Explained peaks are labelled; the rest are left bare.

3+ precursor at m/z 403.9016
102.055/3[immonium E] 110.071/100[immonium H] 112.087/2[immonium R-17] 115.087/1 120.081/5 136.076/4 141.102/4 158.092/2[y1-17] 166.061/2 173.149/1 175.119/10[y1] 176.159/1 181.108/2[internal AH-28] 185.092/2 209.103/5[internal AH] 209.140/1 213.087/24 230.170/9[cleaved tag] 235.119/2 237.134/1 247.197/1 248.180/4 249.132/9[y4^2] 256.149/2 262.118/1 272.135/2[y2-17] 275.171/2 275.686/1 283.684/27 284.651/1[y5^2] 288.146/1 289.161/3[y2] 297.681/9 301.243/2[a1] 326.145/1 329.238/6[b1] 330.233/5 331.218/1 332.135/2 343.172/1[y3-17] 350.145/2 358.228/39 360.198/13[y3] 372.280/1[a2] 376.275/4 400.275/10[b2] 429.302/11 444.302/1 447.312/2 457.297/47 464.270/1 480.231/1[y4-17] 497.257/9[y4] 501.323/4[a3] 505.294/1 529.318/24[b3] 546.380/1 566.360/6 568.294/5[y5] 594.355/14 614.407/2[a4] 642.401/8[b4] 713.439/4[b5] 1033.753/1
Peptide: (tmt)-VAELAHANR [99%]
Error: +0.1 ppm; Explained intensity: 50%; Protein: Coiled-coil domain-containing protein 102A (Ccdc102a, Q3TMW1); Position in protein: 435-443; Protein's organism: Mus musculus; Precursor neutral mass: 1208.683 Da

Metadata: Sample origin: Mus musculus. The sample: material: primary lung fibroblasts; tmt channels: control, hypoosmotic, hyperosmotic, low temperature, high temperature (duplicates) mixed in one run. The protein sample was treated with trypsin for digestion. Acquired on Q Exactive with HCD.